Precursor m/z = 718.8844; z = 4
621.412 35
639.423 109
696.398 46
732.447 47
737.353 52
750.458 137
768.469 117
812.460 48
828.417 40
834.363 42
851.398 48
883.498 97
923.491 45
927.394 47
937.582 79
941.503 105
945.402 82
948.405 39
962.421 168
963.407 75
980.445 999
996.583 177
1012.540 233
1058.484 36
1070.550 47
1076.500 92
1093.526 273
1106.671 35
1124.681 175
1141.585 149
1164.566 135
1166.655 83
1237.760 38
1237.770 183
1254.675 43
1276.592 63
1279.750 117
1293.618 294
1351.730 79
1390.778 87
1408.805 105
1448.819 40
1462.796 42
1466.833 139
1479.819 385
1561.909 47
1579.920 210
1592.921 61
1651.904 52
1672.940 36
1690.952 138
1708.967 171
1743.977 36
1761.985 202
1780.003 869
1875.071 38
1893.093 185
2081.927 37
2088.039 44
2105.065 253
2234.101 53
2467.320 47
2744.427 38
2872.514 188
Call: KYNTTENEIAELNDIKLDEPIKPGK
Reliability: 99%
Modified residues: none
Calculated monoisotopic mass: 2871.4866 Da
Error: +7.6 ppm
Share of listed intensity explained: 71%
Backbone bonds with an ion: 15 of 24
Protein's organism: Clostridioides difficile
Neutral mass: 2871.508 Da
Matched peaks:
621.412 35 none
639.423 109 y6
696.398 46 none
732.447 47 none
737.353 52 b6
750.458 137 y7-H2O
768.469 117 y7
812.460 48 none
828.417 40 none
834.363 42 b7-NH3
851.398 48 b7
883.498 97 y8
923.491 45 none
927.394 47 none
937.582 79 none
941.503 105 none
945.402 82 none
948.405 39 none
962.421 168 b8-H2O
963.407 75 b8-NH3
980.445 999 b8
996.583 177 y9
1012.540 233 none
1058.484 36 none
1070.550 47 none
1076.500 92 b9-NH3
1093.526 273 b9
1106.671 35 y10-H2O
1124.681 175 y10
1141.585 149 none
1164.566 135 b10
1166.655 83 none
1237.760 38 y11
1237.770 183 none
1254.675 43 none
1276.592 63 b11-NH3
1279.750 117 none
1293.618 294 b11
1351.730 79 none
1390.778 87 none
1408.805 105 none
1448.819 40 y13-H2O
1462.796 42 none
1466.833 139 y13
1479.819 385 none
1561.909 47 y14-H2O
1579.920 210 y14
1592.921 61 none
1651.904 52 none
1672.940 36 none
1690.952 138 y15-H2O
1708.967 171 y15
1743.977 36 none
1761.985 202 y16-H2O
1780.003 869 y16
1875.071 38 y17-H2O
1893.093 185 y17
2081.927 37 none
2088.039 44 b18-NH3
2105.065 253 b18
2234.101 53 b19
2467.320 47 y22
2744.427 38 y24
2872.514 188 precursor

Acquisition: This sample is of Clostridioides difficile 630 origin. Experimental condition: strain: 630; method: 15N metabolic labelling; ZIC-HILIC fractionation; nanoLC FT-ICR MS/MS. Digest: trypsin.